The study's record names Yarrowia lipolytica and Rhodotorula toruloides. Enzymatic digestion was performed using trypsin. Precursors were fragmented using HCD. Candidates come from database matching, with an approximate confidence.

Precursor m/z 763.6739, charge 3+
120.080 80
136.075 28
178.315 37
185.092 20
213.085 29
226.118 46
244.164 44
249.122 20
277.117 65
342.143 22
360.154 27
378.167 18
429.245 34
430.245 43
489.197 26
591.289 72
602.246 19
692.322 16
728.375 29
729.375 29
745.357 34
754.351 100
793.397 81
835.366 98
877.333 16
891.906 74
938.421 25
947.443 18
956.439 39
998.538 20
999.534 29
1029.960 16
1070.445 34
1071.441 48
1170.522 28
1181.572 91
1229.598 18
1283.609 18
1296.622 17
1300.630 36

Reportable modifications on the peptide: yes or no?
The answer is no.

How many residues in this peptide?
Number of residues: 19.

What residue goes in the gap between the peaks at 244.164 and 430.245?
Here the gap is 186.081, a match for tryptophan (W) with its residue mass of 186.079.

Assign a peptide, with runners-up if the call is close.
ETFEIGNDSDPQYPEHWPK (99%)

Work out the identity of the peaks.
y2 = 244.16; y3 = 430.25; y6 = 793.40; y9 = 1181.57; y9++ = 591.29; y11++ = 692.32; y14++ = 835.37; y15++ = 891.91; y16++ = 956.44; y17++ = 1029.96; b3 = 378.17; b2-H2O = 213.09; b3-H2O = 360.15; b4-H2O = 489.20; internal PQ = 226.12; internal TF = 249.12; internal FE = 277.12; imm F = 120.08; imm Y = 136.08

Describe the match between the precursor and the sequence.
By calculation the m/z is 763.6747, which means an error of -1.0 ppm.

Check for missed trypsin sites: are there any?
Count: 0.

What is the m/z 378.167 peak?
At m/z 378.167 the ion is b3, which denotes the first 3 residues (ETF), charge 1+.

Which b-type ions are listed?
b3.